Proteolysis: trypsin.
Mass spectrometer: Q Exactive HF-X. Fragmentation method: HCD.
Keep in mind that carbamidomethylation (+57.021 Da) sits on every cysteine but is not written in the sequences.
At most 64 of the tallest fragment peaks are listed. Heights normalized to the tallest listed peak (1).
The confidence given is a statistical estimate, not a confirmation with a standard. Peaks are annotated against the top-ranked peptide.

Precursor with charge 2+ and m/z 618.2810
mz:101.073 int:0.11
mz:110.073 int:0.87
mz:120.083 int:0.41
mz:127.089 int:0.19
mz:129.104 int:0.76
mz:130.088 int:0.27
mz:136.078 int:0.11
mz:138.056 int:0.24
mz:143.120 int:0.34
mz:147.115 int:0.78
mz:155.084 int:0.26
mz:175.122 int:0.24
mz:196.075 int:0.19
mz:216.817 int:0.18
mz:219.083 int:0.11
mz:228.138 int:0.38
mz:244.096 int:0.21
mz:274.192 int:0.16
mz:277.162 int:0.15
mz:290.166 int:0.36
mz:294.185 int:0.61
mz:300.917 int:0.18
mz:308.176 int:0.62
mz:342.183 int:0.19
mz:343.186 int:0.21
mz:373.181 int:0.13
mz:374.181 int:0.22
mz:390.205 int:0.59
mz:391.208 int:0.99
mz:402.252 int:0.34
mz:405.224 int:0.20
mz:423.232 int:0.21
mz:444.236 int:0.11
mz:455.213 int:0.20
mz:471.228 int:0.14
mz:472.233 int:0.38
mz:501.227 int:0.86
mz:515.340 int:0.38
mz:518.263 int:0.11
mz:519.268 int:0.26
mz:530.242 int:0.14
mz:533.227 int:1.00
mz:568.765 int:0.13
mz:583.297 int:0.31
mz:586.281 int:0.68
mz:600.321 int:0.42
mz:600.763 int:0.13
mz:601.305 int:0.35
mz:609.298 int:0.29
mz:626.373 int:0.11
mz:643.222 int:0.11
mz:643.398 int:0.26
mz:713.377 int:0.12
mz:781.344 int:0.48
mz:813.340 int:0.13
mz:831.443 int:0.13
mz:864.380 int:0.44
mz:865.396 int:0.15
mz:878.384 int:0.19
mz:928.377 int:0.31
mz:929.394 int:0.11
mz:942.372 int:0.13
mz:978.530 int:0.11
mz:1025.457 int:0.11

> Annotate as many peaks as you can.
147.115 y1 +K, 294.185 y2 +F, 423.232 y3 +E, 609.298 y5 +AD, 781.344 y7 +GD, 928.377 y8 +M[Oxidation], 533.227 y9 2+ +H, 308.176 b3 +GIH, 455.213 b4 +M[Oxidation], 813.340 b8, 942.372 b9 +E, 129.104 y1-H2O, 130.088 y1-NH3, 277.162 y2-NH3, 405.224 y3-H2O, 864.380 y8-CH4SO, 501.227 y9-CH4SO 2+, 290.166 b3-H2O, 143.120 a2, 586.281 parent-CH4SO 2+, 244.096 int. GDA, 110.073 Imm-H, 120.083 Imm-F

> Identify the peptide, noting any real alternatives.
GIHM[Oxidation]GDADEFK
Est. probability: 99%

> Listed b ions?
b3, b4, b8 and b9.

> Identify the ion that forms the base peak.
m/z 533.227 corresponds to y9 2+, i.e. the last 9 residues (HMGDADEFK), charge 2+.

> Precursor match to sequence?
The calculated m/z equals 618.2717; accordingly, the error equals +15.0 ppm.

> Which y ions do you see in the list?
y1, y2, y3, y5, y7, y8 and y9.